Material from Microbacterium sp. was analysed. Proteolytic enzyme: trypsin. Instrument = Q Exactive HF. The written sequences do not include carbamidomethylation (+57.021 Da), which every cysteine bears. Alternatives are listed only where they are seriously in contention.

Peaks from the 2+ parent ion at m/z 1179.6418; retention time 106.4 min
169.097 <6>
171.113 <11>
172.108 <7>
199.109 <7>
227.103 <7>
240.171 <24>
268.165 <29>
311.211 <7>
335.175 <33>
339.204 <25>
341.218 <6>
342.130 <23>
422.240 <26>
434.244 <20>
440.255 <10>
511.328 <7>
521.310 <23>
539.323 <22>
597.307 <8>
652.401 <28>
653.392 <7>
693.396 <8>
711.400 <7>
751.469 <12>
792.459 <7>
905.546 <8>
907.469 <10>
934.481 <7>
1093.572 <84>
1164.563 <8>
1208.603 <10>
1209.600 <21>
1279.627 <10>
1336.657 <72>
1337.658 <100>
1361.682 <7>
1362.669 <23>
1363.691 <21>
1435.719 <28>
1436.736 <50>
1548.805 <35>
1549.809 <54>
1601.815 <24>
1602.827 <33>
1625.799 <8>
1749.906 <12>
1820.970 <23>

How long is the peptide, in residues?
Length: 24 residues.

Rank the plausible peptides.
GITPGIATVLVGADPASQLYVGMK 0.99

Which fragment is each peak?
335.175 → y3
434.244 → y4
597.307 → y5
1093.572 → y10
1208.603 → y11
1279.627 → y12
1336.657 → y13
1435.719 → y14
1548.805 → y15
171.113 → b2
539.323 → b6
711.400 → b8
907.469 → y8-18
521.310 → b6-18
693.396 → b8-18
792.459 → b9-18
905.546 → b10-18
511.328 → a6
268.165 → PGI internal
339.204 → PGIA internal
341.218 → LVGA internal
1337.658 → y13 iso1
1549.809 → y15 iso1

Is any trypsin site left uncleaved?
None.

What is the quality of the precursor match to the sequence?
From the calculated m/z, 1179.6405, an error of +1.1 ppm follows.

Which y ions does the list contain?
y3, y4, y5, y10, y11, y12, y13, y14 and y15.

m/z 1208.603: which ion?
You are looking at y11 at m/z 1208.603, which corresponds to the last 11 residues (DPASQLYVGMK), charge 1+.